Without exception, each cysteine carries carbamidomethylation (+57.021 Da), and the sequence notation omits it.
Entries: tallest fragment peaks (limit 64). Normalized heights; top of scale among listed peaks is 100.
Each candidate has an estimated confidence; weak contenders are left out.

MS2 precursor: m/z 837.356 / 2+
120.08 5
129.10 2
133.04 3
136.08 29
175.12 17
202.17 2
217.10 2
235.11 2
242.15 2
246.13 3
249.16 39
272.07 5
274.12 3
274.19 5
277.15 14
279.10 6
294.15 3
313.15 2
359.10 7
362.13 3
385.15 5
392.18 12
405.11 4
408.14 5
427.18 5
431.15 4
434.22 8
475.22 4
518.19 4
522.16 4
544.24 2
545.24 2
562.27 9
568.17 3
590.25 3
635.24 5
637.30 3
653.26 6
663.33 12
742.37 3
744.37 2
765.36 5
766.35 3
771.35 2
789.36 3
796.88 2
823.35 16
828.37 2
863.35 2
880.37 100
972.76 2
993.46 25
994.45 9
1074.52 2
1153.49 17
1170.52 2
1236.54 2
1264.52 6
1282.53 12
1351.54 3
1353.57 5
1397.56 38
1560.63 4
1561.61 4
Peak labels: 175.12 [y(1)] | 274.19 [y(2)] | 434.22 [y(3)] | 562.27 [y(4)] | 663.33 [y(5)] | 823.35 [y(6)] | 880.37 [y(7)] | 993.46 [y(8)] | 1153.49 [y(9)] | 1282.53 [y(10)] | 1397.56 [y(11)] | 1560.63 [y(12)] | 277.15 [b(2)] | 392.18 [b(3)] | 863.35 [y(7)-NH3] | 1264.52 [y(10)-H2O] | 249.16 [a(2)] | 246.13 [internal-CI-CO] | 274.12 [internal-CI] | 279.10 [internal-YD] | 405.11 [internal-DT(+27.99)C] | 408.14 [internal-YDT(+27.99)] | 518.19 [internal-DT(+27.99)CI] | 568.17 [internal-YDT(+27.99)C] | 133.04 [imm(C(cam))] | 136.08 [imm(Y)]
Candidates:
1. IYDT(+27.99)CIGCTQCVR, 0.90
Molecular formula: C67H108N20O24S3; Calculated monoisotopic mass: 1672.7007 Da; Share of listed intensity explained: 75%; Backbone bonds with an ion: 12 of 12; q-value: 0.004; Source protein: Photosystem I iron-sulfur center (psaC, P62090); Location: 7-19; Taxon: Arabidopsis thaliana; Observed mass: 1672.697 Da; Residues the ladder does not order: none

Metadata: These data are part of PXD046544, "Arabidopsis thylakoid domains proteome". Origin (species): Arabidopsis thaliana. The protease used was trypsin. Instrument: Q Exactive (fragmentation by HCD).